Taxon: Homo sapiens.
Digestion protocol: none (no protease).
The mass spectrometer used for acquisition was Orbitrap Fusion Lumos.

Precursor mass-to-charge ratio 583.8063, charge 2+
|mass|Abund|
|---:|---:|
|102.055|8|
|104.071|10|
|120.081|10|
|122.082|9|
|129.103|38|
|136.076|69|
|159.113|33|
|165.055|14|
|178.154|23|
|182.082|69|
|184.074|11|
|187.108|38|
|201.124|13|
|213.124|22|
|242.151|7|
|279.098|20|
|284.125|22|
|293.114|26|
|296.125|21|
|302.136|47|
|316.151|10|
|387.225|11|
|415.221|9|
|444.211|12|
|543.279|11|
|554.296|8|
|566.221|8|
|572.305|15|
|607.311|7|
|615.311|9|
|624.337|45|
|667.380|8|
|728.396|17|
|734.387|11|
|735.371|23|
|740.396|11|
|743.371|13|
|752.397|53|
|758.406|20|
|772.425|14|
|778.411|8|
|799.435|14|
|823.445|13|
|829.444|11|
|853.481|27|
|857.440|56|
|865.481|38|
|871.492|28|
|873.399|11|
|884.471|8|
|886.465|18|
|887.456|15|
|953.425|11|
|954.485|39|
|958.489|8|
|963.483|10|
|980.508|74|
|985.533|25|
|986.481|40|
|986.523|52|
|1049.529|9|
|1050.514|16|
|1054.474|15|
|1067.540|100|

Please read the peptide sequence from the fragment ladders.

The precursor, m/z 583.8063 with charge state 2+, has neutral mass 1165.598 Da.

Beginning at water plus a proton (19.018), read the y ions from the C-terminus:
y1 182.082: +163.064 = Y
y2 296.125: +114.043 = N
y? 624.337: +328.212 = an unread stretch
y? 752.397: +128.060 = Q
y? 865.481: +113.084 = L/I
y? 980.508: +115.027 = D
y? 1067.540: +87.032 = S
MH+ exceeds the last y ion by 99.07, corresponding to V

Start at 1.007 (a proton) and follow the b series from the N-terminus:
b2 187.108: +186.101 = a gap that may be S + V (this step gives no order)
b3 302.136: +115.028 = D
b4 415.221: +113.085 = L/I
b5 543.279: +128.058 = Q
b7 758.406: +215.127 = a gap that may be K + S (this step gives no order)
b8 871.492: +113.086 = L/I
b9 985.533: +114.041 = N
Remaining mass between the last b ion and MH+ - H2O: 163.06 = Y

Partial sequence: VSDLQ{215.127}LNY. L is written for L/I.

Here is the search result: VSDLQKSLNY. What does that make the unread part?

KS accounts for the 215.127 gap (calc. 215.127).
Peptide mass: 1165.598 Da (calculated).

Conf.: 0.99
Peak labels: {"136.076": "Y immonium", "159.113": "a2", "182.082": "y1", "187.108": "b2", "201.124": "internal SL", "242.151": "internal LQ", "279.098": "y2-NH3", "284.125": "b3-H2O", "296.125": "y2", "302.136": "b3", "316.151": "internal SDL", "387.225": "a4", "415.221": "b4", "444.211": "internal SDLQ", "543.279": "b5", "607.311": "y5-NH3", "624.337": "y5", "734.387": "y6-H2O", "735.371": "y6-NH3", "740.396": "b7-H2O", "752.397": "y6", "758.406": "b7", "853.481": "b8-H2O", "865.481": "y7", "871.492": "b8", "963.483": "y8-NH3", "980.508": "y8", "985.533": "b9", "1049.529": "y9-H2O", "1050.514": "y9-NH3", "1067.540": "y9"}
Probable co-eluting peptide: LTDRELEEY (2+), giving b5 615.311, b6 728.396, b7 857.440, y7 953.425, b8 986.481, y8 1054.474